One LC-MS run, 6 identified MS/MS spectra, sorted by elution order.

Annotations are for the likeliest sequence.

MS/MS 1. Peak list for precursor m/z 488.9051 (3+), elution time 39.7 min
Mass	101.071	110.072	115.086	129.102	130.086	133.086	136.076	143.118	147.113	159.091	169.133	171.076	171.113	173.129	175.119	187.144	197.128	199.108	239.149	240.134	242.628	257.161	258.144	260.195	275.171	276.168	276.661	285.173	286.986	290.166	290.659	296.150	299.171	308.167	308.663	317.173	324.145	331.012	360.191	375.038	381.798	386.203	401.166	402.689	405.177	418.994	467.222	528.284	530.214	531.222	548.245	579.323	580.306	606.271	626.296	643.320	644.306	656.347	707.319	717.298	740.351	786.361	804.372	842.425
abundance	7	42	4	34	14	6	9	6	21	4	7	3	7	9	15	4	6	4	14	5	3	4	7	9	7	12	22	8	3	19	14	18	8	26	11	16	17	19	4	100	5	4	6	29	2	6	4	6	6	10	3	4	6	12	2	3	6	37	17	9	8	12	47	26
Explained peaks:
  101.07 a1
  129.10 y1-H2O
  130.09 y1-NH3
  147.11 y1
  239.15 b2-H2O
  240.13 b2-NH3
  257.16 b2
  258.14 y2-NH3
  275.17 y2
  386.20 y3-H2O
  401.17 internal PTSD
  402.69 y7++
  405.18 internal SM[Oxidation]GL
  531.22 b5-NH3
  548.25 b5
  606.27 y5
  643.32 b6-H2O
  644.31 b6-NH3
  707.32 y6
  786.36 y7-H2O
  804.37 y7
Top hit: QKSM[Oxidation]GLPTSDEQK 0.99
Modifications: oxidation on M4 | Neutral mass: 1463.693 Da

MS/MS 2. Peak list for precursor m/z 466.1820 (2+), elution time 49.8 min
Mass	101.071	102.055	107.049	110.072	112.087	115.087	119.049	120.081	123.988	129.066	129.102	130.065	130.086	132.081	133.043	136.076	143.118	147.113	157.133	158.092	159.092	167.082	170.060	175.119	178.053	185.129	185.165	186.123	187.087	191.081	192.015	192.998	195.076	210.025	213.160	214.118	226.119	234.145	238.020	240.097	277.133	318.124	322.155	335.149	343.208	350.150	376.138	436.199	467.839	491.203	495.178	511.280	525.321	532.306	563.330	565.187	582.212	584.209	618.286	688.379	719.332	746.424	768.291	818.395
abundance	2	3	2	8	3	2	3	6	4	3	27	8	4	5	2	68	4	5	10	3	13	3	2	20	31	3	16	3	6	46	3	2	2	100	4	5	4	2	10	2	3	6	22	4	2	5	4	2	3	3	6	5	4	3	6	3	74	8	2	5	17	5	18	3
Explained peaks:
  112.09 immonium R-NH3
  133.04 immonium C(cam)
  136.08 immonium Y
  158.09 y1-NH3
  159.09 immonium W
  175.12 y1
  318.12 y2-NH3
  322.16 a2
  335.15 y2
  350.15 b2
  376.14 y5-NH3++
  495.18 y3
  565.19 y4-NH3
  582.21 y4
  768.29 y5
Top hit: YWSC[Carbamidomethyl]C[Carbamidomethyl]R 0.99
Modifications: carbamidomethylation on C4 and carbamidomethylation on C5 | Neutral mass: 930.349 Da

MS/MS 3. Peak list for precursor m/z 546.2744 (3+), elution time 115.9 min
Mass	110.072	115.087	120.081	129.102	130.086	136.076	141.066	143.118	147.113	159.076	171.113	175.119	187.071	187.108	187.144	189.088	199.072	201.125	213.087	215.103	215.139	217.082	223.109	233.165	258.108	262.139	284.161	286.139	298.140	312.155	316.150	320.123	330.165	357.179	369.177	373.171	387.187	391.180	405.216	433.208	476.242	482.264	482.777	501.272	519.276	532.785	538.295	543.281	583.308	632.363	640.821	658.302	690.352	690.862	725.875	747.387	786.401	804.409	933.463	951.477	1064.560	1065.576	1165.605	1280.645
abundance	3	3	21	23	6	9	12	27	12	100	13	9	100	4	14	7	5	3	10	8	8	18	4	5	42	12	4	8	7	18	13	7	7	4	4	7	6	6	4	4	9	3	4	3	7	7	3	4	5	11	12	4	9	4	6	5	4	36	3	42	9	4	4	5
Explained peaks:
  120.08 immonium F
  129.10 y1-H2O
  130.09 y1-NH3
  143.12 internal AV-CO
  147.11 y1
  159.08 a2
  171.11 internal AV
  187.07 b2
  187.11 internal VD-CO
  187.14 internal TL-CO
  189.09 internal DT-CO
  199.07 internal DT-H2O
  215.10 internal VD
  215.14 internal TL
  217.08 internal DT
  258.11 b3
  262.14 y2
  286.14 internal AVD
  298.14 internal VDT-H2O
  312.16 internal DTL-H2O
  316.15 internal VDT
  320.12 internal FGD
  330.17 internal DTL
  357.18 b4
  373.17 y3-H2O
  387.19 internal AVDT
  391.18 y3
  433.21 internal LFGD
  476.24 y8++
  501.27 y4-H2O
  519.28 y4
  532.79 y9++
  583.31 y10++
  632.36 y5
  640.82 y11++
  690.35 y12++
  725.88 y13++
  747.39 y6
  786.40 y7-H2O
  804.41 y7
  933.46 y8-H2O
  951.48 y8
  1064.56 y9
  1165.61 y10
  1280.65 y11
Top hit: DAAVDTLFGDLKEDK 0.99
Modifications: none | Neutral mass: 1635.801 Da

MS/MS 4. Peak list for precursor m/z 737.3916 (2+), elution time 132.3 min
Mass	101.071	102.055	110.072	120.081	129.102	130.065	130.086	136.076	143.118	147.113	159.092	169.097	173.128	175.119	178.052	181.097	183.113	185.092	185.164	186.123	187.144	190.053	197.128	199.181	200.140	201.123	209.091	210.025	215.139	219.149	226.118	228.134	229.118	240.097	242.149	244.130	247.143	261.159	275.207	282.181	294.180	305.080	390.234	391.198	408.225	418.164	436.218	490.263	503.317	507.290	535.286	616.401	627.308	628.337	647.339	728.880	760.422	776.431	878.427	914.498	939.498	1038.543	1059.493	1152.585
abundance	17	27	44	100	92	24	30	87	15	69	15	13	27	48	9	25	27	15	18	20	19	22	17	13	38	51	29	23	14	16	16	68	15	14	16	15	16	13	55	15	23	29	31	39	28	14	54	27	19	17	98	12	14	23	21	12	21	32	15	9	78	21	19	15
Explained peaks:
  101.07 immonium Q
  129.10 y1-H2O
  130.09 y1-NH3
  136.08 immonium Y
  147.11 y1
  181.10 a2
  209.09 b2
  275.21 y2
  294.18 a3
  390.23 y3
  408.23 a4
  436.22 b4
  490.26 internal LNVY
  503.32 y4
  507.29 a5
  535.29 b5
  616.40 y5
  728.88 parent-NH3++
  776.43 y6
  939.50 y7
Top hit: [Gln->pyro-Glu]-QPLNVYC[Carbamidomethyl]LLDKK 0.99
Modifications: cyclisation to pyroglutamate on the N-terminus and carbamidomethylation on C7 | Neutral mass: 1472.769 Da

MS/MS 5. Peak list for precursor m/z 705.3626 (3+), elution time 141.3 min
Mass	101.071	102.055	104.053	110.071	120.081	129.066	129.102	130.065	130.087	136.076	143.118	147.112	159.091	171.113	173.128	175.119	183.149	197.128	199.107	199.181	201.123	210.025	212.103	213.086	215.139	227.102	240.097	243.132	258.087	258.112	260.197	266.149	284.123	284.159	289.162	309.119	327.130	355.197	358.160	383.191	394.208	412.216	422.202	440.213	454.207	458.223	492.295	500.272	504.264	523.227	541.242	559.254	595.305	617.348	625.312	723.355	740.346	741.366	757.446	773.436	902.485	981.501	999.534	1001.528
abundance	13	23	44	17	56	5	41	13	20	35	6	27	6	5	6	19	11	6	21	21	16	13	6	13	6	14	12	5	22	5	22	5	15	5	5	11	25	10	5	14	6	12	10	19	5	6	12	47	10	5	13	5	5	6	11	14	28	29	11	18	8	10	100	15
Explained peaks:
  101.07 immonium Q
  102.06 a1
  104.05 immonium M
  129.10 y1-H2O
  130.09 y1-NH3
  147.11 y1
  173.13 internal SL-CO
  197.13 internal VP
  199.11 internal PE-CO
  201.12 internal SL
  215.14 internal LE-CO
  227.10 internal PE
  240.10 b2-H2O
  243.13 internal LE
  258.11 b2
  260.20 y2
  266.15 internal PSV-H2O
  284.12 internal PEG
  284.16 internal PSV
  327.13 b3-H2O
  358.16 internal LED
  383.19 internal VPEG
  440.21 b4-H2O
  458.22 b4
  500.27 y9++
  504.26 y4
  559.25 internal PSVMGS
  617.35 y5
  723.36 b7-H2O
  741.37 b7
  773.44 y7
  902.49 y8
  999.53 y9
Top hit: EQSLPSVMGSVPEGVLEDIK 0.99
Modifications: none | Neutral mass: 2113.066 Da

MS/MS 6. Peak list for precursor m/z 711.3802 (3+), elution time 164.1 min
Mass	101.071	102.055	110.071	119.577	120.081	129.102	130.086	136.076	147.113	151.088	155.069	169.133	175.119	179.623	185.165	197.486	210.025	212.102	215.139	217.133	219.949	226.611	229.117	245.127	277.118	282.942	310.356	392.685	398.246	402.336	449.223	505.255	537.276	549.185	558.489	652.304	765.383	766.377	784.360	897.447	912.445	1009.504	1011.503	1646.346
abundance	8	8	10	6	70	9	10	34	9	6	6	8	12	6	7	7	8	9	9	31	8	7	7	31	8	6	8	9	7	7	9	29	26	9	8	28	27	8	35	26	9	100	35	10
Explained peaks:
  101.07 immonium Q
  120.08 immonium F
  175.12 y1
  212.10 internal GPG
  217.13 internal PF-CO
  229.12 internal ID
  245.13 internal PF
  505.26 y8++
  537.28 y4
  652.30 y5
  765.38 y6
  784.36 b8
  897.45 b9
  912.45 y7
  1009.50 y8
Top hit: TPQGPGM[Oxidation]VLLLPFIDSFQR 0.90
Modifications: oxidation on M7 | Neutral mass: 2131.119 Da

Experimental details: The biological material was derived from Homo sapiens. Sample details: strain: primary erythroid progenitor (CFU-E) cells; material: whole cell lysate; clinical group: healthy donor; treatment: unstimulated, growth factor deprived; method: label-free LC-MS/MS, Q Exactive. Digest: trypsin. Method used for fragmentation: HCD.